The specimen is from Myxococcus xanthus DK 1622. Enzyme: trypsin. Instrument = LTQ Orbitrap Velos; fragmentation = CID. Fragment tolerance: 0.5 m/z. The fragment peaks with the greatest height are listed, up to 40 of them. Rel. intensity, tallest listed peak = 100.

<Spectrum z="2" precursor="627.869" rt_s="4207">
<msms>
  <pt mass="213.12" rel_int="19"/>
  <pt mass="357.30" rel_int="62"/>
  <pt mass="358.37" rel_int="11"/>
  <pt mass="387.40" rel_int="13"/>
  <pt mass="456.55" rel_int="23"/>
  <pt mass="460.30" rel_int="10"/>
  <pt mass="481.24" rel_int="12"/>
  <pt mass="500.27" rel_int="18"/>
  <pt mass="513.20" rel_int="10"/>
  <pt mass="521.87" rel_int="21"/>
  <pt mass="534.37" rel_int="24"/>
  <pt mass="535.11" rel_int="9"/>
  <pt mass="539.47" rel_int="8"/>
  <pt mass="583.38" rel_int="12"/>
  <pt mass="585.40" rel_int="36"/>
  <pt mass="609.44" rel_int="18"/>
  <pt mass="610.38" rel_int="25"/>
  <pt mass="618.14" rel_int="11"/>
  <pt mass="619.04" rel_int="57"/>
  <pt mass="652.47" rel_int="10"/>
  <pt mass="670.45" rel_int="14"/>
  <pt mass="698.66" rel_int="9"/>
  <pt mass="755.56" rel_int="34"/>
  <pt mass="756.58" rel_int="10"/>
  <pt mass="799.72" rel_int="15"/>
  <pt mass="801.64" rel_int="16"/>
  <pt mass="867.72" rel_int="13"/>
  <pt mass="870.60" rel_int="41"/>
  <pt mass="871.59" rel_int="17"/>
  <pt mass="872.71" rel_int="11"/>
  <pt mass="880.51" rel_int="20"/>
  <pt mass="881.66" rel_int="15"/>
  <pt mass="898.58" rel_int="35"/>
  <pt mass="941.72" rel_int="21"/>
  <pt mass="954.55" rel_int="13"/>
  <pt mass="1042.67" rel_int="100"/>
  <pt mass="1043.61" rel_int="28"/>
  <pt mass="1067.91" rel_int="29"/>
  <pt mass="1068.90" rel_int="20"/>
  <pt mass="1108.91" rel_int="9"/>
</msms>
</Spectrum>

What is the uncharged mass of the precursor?
1253.723 Da, which is the difference m/z − 1.00728 multiplied by 2.

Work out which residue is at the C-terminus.
Lysine, symbol K.

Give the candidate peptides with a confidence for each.
LVTADGIEVPLK
P(correct): 99%

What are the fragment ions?
213.12 = b2; 357.30 = y3; 358.37 = y3 13C; 500.27 = b5; 521.87 = y10^2; 585.40 = y5; 619.04 = precursor-H2O^2; 652.47 = b7-H2O; 670.45 = b7; 698.66 = y6; 755.56 = y7; 756.58 = y7 13C; 870.60 = y8; 871.59 = y8 13C; 880.51 = b9-H2O; 898.58 = b9; 941.72 = y9; 1042.67 = y10; 1043.61 = y10 13C

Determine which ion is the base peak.
The peak at m/z 1042.67 is assigned to y10, which represents the last 10 residues (TADGIEVPLK), charge 1+.

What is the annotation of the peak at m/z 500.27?
m/z 500.27 is assigned as b5, that is, the first 5 residues (LVTAD), charge 1+.